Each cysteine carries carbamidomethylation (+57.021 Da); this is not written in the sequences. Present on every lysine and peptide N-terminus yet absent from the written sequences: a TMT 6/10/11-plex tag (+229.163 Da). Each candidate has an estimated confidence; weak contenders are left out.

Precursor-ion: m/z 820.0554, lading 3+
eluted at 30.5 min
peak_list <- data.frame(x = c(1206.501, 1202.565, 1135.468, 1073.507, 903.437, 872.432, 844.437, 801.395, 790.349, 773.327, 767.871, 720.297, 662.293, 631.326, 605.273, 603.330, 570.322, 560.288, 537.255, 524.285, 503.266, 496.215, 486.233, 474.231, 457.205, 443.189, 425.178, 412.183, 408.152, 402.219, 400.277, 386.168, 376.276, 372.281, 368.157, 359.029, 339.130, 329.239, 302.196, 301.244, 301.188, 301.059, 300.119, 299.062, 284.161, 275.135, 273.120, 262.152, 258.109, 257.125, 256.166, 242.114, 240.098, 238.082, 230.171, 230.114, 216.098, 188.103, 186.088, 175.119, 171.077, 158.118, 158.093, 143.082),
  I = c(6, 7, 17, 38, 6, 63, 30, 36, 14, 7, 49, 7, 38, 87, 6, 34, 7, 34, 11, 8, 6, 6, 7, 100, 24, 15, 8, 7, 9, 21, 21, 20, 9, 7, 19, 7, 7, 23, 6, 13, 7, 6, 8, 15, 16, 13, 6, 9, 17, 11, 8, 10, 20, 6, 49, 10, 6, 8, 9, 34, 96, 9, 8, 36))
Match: GDTGAP[+15.9949]GAP[+15.9949]GSQGAP[+15.9949]GLQGMP[+15.9949]GER (75%)
Observed mass: 2457.144 Da
Labelled peaks: 143.082 (int(P[+15.9949]G-CO)); 158.093 (y1-NH3); 171.077 (int(P[+15.9949]G)); 175.119 (y1); 186.088 (int(QG)); 188.103 (int(SQ-CO)); 216.098 (int(SQ)); 230.114 (int(TGA)); 230.171 (whole tag); 240.098 (int(P[+15.9949]GS-H2O)); 242.114 (int(GAP[+15.9949])); 257.125 (int(QGA)); 258.109 (int(P[+15.9949]GS)); 273.120 (int(GSQ)); 284.161 (int(P[+15.9949]GL)); 300.119 (int(P[+15.9949]GE)); 386.168 (int(P[+15.9949]GSQ)); 402.219 (b2); 412.183 (int(P[+15.9949]GAP[+15.9949]G)); 443.189 (int(P[+15.9949]GSQG)); 457.205 (y4-NH3); 474.231 (y4); 503.266 (b3); 537.255 (y10^2); 560.288 (b4); 603.330 (a5); 605.273 (y5); 631.326 (b5); 662.293 (y6); 773.327 (y7-NH3); 790.349 (y7); 801.395 (b7); 844.437 (a8); 872.432 (b8); 903.437 (y8); 1073.507 (y10)

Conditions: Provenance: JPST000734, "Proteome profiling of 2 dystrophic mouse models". The sample derives from Mus musculus. Protein cleavage by trypsin. Precursors were fragmented using HCD; instrument: Q Exactive.